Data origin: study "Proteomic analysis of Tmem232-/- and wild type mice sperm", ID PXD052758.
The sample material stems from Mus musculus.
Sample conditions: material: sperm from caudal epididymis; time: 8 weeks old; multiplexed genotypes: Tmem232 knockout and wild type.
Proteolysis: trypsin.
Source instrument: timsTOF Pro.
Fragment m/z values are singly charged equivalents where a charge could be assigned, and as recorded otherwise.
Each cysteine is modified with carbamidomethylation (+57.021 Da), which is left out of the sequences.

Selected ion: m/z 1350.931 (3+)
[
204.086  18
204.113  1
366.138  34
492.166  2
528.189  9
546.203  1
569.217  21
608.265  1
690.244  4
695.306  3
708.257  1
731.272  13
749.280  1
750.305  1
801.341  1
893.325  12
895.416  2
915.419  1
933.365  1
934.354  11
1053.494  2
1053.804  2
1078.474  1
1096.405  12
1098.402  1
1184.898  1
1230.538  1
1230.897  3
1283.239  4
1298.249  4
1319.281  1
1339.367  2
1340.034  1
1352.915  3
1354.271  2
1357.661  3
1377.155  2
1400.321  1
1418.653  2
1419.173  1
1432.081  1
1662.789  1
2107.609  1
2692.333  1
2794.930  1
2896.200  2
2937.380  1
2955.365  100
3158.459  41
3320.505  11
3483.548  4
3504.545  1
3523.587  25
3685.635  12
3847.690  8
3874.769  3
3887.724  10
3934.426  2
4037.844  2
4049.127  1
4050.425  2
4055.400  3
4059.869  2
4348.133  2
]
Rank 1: unassigned
Neutral mass: 4049.771 Da